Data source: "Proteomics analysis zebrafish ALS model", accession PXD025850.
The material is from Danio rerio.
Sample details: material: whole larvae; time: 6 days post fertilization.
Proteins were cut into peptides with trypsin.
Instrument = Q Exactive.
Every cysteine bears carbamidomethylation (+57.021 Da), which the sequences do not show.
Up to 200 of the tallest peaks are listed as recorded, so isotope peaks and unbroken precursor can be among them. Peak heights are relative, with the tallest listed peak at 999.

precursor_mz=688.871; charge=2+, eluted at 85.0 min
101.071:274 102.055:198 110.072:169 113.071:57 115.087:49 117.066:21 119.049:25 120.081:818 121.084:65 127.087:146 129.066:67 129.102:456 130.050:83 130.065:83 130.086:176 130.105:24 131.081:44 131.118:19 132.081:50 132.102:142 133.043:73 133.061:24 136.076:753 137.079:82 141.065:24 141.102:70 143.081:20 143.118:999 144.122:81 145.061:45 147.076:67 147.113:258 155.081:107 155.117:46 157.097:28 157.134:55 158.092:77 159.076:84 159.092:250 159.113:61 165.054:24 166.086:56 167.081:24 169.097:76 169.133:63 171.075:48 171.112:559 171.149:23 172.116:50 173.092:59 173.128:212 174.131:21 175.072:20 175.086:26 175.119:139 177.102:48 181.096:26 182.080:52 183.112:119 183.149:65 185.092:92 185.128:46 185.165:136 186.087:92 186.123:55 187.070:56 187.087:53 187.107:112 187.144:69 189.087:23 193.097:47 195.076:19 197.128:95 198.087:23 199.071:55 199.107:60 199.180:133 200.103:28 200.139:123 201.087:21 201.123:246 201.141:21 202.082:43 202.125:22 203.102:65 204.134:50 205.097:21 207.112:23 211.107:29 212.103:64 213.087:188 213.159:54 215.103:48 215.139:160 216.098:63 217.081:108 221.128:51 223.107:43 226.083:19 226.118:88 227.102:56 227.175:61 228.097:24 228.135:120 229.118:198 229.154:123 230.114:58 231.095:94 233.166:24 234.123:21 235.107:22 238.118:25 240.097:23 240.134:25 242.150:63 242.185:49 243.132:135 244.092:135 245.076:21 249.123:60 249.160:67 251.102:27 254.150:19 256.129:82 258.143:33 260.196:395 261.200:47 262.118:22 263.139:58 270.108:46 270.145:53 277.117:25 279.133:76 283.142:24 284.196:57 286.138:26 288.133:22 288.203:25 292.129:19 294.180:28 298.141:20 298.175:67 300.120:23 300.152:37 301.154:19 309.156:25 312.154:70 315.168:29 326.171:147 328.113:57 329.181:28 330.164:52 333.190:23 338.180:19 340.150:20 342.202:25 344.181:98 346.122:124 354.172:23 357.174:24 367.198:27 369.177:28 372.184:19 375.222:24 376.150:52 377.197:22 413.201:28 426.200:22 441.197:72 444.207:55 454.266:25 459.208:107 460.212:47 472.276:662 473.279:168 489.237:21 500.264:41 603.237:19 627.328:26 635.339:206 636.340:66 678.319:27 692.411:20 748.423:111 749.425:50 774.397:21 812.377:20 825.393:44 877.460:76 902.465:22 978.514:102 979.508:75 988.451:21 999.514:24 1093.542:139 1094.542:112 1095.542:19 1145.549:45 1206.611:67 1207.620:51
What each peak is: 147.113 [y_1 +K]; 260.196 [y_2 +L]; 375.222 [y_3 +D]; 472.276 [y_4 +P]; 635.339 [y_5 +Y]; 748.423 [y_6 +L]; 877.460 [y_7 +E]; 978.514 [y_8 +T]; 1093.542 [y_9 +D]; 171.112 [b_2 +AV]; 284.196 [b_3 +I]; 129.102 [y_1-18]; 130.086 [y_1-17]; 242.185 [y_2-18]; 454.266 [y_4-18]; 143.118 [a_2]; 312.154 [internal-IDT-18]; 326.171 [internal-PDL]; 328.113 [internal-DTE-18]; 330.164 [internal-IDT]; 344.181 [internal-TEL]; 346.122 [internal-DTE]; 376.150 [internal-YPD]; 459.208 [internal-IDTE]; 489.237 [internal-LYPD]; 102.055 [immonium E]; 136.076 [immonium Y]; 137.079 [immonium Y isotope]; 144.122 [a_2 isotope]; 172.116 [b_2 isotope]; 261.200 [y_2 isotope]; 460.212 [internal-IDTE isotope]; 473.279 [y_4 isotope]; 636.340 [y_5 isotope]; 749.425 [y_6 isotope]; 1094.542 [y_9 isotope]; 1095.542 [y_9 2nd isotope]
Suggested sequence: AVIDTELYPDLK
Conf.: confident
Alternatives: n/a
Modified residues: none | Matched intensity: 40% | Backbone bonds with an ion: 10 of 11